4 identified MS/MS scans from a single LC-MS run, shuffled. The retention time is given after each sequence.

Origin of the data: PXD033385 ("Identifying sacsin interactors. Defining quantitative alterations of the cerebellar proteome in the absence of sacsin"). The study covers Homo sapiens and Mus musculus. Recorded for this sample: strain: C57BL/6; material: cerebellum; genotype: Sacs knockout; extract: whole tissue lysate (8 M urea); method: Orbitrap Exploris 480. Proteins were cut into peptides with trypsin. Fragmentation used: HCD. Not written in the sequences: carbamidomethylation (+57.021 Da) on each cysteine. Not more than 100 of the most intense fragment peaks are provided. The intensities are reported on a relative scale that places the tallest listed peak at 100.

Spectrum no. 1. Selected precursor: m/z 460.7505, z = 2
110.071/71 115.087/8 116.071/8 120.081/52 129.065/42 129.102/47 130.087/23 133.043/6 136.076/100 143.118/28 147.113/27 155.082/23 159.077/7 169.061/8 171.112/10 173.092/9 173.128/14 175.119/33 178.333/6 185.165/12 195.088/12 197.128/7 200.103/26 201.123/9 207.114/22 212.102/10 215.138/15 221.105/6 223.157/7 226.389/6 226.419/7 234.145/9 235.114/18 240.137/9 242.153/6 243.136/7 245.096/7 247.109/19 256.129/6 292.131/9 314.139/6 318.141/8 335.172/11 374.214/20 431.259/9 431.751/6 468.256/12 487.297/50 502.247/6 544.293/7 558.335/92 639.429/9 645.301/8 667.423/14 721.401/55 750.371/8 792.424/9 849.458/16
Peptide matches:
1. AGAYAIQAR	99%
Fragment matches:
mz,ion
136.076,Imm-Y
558.335,y5
721.401,y6
487.297,y4
129.065,b2
175.119,y1
200.103,b3
374.214,y3
849.458,y8
292.131,internal GAY
792.424,y7
Eluted at 23.3 min

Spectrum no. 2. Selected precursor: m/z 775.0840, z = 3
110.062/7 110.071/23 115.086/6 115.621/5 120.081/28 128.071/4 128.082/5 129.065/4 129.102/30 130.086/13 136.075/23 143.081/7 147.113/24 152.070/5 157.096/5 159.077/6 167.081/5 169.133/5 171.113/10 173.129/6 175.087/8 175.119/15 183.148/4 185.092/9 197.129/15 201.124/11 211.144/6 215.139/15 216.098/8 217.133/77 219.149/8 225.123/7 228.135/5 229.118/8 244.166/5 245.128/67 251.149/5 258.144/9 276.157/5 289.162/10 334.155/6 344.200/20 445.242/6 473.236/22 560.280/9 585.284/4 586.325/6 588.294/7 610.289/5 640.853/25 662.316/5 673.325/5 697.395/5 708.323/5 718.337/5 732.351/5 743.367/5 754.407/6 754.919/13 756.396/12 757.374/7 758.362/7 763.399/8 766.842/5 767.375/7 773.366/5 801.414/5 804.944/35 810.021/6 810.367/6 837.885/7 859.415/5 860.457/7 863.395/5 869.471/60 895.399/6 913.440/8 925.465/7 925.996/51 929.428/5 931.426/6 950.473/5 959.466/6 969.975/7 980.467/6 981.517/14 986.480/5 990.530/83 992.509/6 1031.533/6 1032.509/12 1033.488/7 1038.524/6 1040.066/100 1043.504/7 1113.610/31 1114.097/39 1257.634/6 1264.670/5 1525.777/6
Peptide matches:
1. PFVELETNLPASRIPAGLENR	99%
Fragment matches:
mz,ion
1040.066,y19++
990.530,y18++
217.133,a2
245.128,b2
869.471,y8
925.996,y17++
804.944,y15++
1113.610,y20++
120.081,Imm-F
640.853,y12++
473.236,b4
344.200,b3
175.119,y1
981.517,y18-H2O++
756.396,y7
201.124,internal VE-CO
171.113,internal GL
289.162,y2
913.440,b8-NH3
216.098,internal TN
229.118,internal VE
860.457,y16-H2O++
586.325,b5
445.242,a4
1031.533,y19-NH3++
754.407,y14++
211.144,internal LP
159.077,internal AS
228.135,internal NL
697.395,y13++
183.148,internal LP-CO
129.065,internal AG
Eluted at 60.8 min

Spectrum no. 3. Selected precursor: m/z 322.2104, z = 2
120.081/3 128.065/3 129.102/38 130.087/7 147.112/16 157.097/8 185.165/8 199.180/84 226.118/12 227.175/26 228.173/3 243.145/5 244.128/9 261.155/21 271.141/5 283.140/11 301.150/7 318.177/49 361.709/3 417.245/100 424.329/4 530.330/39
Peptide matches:
1. LLAAAGK	90%
Fragment matches:
mz,ion
417.245,y5
199.180,a2
530.330,y6
129.102,y1-H2O
227.175,b2
147.112,y1
130.087,y1-NH3
271.141,internal AAAG
Eluted at 20.3 min

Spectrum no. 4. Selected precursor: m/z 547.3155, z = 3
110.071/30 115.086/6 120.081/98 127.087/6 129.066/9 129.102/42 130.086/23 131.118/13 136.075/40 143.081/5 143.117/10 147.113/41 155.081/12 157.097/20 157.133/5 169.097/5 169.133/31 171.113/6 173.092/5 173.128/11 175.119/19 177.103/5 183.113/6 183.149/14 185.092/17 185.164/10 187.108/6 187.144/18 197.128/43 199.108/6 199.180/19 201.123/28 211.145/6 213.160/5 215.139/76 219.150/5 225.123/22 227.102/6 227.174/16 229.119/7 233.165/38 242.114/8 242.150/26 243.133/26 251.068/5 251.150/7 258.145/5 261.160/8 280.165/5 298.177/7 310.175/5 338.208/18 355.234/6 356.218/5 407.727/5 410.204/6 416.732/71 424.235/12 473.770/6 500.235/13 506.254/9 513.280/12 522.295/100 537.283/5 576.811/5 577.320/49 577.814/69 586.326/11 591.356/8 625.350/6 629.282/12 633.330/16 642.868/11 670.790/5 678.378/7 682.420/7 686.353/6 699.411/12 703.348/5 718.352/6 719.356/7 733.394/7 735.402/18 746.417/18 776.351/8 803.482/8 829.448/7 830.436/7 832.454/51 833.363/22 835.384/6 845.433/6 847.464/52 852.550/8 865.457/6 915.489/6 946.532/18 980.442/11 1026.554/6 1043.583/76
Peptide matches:
1. ELLLQPVTISRNEK	99%
Fragment matches:
mz,ion
522.295,y9++
1043.583,y9
215.139,a2
577.814,y10-NH3++
847.464,y7
577.320,y10-H2O++
197.128,internal PV
129.102,y1-H2O
147.113,y1
169.133,internal PV-CO
201.123,internal VT
242.150,internal LQ
243.133,b2
130.086,y1-NH3
225.123,b2-H2O
199.180,internal LL-CO
338.208,b3-H2O
746.417,y6
946.532,y8
227.174,internal LL
633.330,y5
424.235,y7++
699.411,y12++
642.868,y11++
173.128,internal VT-CO
586.326,y10++
298.177,internal PVT
830.436,y7-NH3
829.448,y7-H2O
1026.554,y9-NH3
473.770,y8++
355.234,internal LLQ
183.113,internal VT-H2O
356.218,b3
280.165,internal PVT-H2O
258.145,y2-H2O
Eluted at 44.4 min